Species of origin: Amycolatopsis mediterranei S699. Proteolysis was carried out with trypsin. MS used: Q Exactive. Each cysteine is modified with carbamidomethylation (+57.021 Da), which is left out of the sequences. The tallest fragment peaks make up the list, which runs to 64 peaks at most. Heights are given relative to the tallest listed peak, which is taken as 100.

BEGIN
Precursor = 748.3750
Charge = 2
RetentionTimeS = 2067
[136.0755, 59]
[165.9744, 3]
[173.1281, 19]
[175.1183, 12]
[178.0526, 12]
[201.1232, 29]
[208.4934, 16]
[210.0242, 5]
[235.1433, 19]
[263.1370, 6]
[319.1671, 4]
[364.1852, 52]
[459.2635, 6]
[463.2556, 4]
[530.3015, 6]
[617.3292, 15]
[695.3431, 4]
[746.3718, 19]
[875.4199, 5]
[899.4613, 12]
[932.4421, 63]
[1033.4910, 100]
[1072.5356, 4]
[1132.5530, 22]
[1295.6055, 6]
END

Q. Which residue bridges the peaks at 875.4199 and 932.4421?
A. With a residue mass of 57.0215, glycine (G) matches the gap of 57.0222.

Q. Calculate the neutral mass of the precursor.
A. 1494.735 Da, found by subtracting 1.00728 from the m/z and multiplying the difference by 2.

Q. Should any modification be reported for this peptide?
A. No reportable modification.

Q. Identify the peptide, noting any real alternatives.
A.
* SLYVTGEESAGQVR | near certain, 99%

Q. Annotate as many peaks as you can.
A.
1033.4910	y10
932.4421	y9
136.0755	Y immonium
364.1852	b3
201.1232	b2
1132.5530	y11
746.3718	y7
235.1433	int. YV-CO
173.1281	a2
617.3292	y6
175.1183	y1
459.2635	y4
530.3015	y5
1295.6055	y12
263.1370	int. YV
875.4199	y8
463.2556	b4

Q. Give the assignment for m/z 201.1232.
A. The peak at m/z 201.1232 is assigned to b2, which represents the first 2 residues (SL), charge 1+.